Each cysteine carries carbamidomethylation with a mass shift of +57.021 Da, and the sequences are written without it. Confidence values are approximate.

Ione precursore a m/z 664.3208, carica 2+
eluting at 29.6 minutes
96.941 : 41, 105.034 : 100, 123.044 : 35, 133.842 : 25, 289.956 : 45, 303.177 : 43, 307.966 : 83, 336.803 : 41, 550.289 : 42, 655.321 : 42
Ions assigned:
303.18 y2
550.29 y10^2+
655.32 b6
Leading candidate: [Acetyl]-ADAQRAPSGEQR
Confidence: 0.90
Close rivals: none close
Mods: acetylation on the N-terminus
Elemental formula: C52H86N20O21
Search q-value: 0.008

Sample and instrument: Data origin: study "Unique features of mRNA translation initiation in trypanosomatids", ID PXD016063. Organisms in this study: Leishmania tarentolae and Trypanosoma cruzi strain CL Brener. Digestion protease: trypsin. Spectrometer: Q Exactive.